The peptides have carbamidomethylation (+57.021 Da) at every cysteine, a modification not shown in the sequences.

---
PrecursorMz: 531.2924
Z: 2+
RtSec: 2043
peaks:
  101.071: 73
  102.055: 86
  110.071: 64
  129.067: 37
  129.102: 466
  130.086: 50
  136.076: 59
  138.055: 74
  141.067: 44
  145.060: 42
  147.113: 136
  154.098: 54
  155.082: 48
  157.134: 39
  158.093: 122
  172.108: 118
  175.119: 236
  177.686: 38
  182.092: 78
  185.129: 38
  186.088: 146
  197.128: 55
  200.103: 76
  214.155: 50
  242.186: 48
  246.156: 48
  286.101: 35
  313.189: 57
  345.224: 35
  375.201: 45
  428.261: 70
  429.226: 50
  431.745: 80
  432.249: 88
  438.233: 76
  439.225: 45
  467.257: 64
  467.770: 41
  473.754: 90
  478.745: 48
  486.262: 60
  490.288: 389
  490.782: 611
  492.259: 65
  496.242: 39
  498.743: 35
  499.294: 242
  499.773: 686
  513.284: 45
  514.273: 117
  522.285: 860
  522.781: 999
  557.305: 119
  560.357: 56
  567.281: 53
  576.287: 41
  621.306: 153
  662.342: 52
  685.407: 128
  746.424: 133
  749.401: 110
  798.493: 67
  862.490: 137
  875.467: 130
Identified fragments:
| m/z | ion |
|---|---|
| 175.119 | y1 +R |
| 246.156 | y2 +A |
| 345.224 | y3 +V |
| 492.259 | y4 +M[Oxidation] |
| 621.306 | y5 +E |
| 749.401 | y6 +K |
| 375.201 | y6^2+ |
| 862.490 | y7 +L |
| 431.745 | y7^2+ |
| 467.257 | y8^2+ +A |
| 200.103 | b2 +QA |
| 313.189 | b3 +L |
| 158.093 | y1-17 |
| 428.261 | y4-64 |
| 557.305 | y5-64 |
| 182.092 | b2-18 |
| 101.071 | a1 |
| 172.108 | a2 |
| 499.294 | parent-64^2+ |
| 522.285 | parent-18^2+ |
| 522.781 | parent-17^2+ |
| 102.055 | imm E |
| 432.249 | y7^2+ isotope |
Peptide call: QALKEM[Oxidation]VAR
Assignment confidence: almost certain
Chemical formula: C44H80N14O14S; Mass error: +0.3 ppm; Cleavages seen: 8 of 8; Neutral mass: 1060.570 Da; Order not shown by the fragments: none

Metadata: The protease used was trypsin. How were the spectra acquired? On Orbitrap Exploris 480, using HCD.